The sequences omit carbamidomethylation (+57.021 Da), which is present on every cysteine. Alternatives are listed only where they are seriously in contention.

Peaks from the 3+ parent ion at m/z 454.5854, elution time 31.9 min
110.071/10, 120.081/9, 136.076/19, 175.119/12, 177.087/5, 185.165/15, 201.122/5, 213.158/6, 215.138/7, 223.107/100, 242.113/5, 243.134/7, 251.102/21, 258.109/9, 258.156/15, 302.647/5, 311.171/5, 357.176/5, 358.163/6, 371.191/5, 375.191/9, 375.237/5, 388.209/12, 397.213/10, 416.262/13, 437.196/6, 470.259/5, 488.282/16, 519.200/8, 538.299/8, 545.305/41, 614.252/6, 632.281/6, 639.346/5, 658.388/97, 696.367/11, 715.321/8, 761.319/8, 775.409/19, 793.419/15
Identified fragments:
136.076  imm(Y)
775.409  y7-H2O
793.419  y7
258.156  y2-H2O
185.165  a2
388.209  y7-H2O^2
175.119  y1
696.367  y6
397.213  y7^2
258.109  int EGA
538.299  y4
213.158  b2
639.346  y5
375.237  y3
357.176  int EGAV
371.191  int LEGA
311.171  y5-H2O^2
470.259  b5
Best candidate: VLEGAVPGTYVTR - 0.99
Modifications: none
Molecular formula: C61H100N16O19
Intensity explained: 31%
Backbone bonds with an ion: 8 of 12
Residues the ladder does not order: V1-L2, E3-A5, V11-T12

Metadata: Conditions of this sample: run type: standard. Spectra were acquired by HCD fragmentation. The peptides are synthetic standards.